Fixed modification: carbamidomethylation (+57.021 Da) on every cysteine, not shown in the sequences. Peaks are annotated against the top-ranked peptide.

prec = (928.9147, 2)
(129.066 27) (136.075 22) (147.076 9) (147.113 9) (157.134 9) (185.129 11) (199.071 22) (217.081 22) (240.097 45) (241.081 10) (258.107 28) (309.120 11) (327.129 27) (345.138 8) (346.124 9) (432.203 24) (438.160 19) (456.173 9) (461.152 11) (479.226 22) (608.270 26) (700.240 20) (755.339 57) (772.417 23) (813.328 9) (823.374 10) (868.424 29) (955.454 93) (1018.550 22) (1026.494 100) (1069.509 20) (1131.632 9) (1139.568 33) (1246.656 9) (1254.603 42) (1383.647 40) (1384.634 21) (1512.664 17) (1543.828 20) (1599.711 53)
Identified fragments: 1026.494 = y(9) | 955.454 = y(8) | 755.339 = y(6) | 1599.711 = y(14) | 240.097 = b(2)-H2O | 1254.603 = y(11) | 1383.647 = y(12) | 1139.568 = y(10) | 868.424 = y(7) | 258.107 = b(2) | 327.129 = b(3)-H2O | 608.270 = y(5) | 217.081 = int. SE | 199.071 = int. SE-H2O | 479.226 = y(4) | 700.240 = b(6)-H2O | 1512.664 = y(13) | 461.152 = int. SEED | 185.129 = int. LA | 241.081 = b(2)-NH3 | 346.124 = int. SEE | 157.134 = int. LA-CO | 456.173 = b(4)-H2O | 147.113 = y(1) | 813.328 = b(7)-H2O | 345.138 = b(3)
Best match: EQSEEDLASLFENSMK - 99%
Modifications: none
Mass error: +0.1 ppm
Matched intensity: 76%
From protein: Probable hydroxyacid-oxoacid transhydrogenase, mitochondrial (NEZAVI_LOCUS14444, A0A9P0HPE2)
Residues: 454-469
Organism: Nezara viridula
Precursor neutral mass: 1855.815 Da
Residues whose order the peaks leave open: E1-Q2, N13-M15

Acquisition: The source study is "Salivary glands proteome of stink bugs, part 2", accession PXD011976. Sample: Nezara viridula. Conditions of this sample: material: salivary glands; sex and stage: mature female; extract: soluble protein extract, trypsin digest. Protease used: trypsin. Instrument | Q Exactive Plus.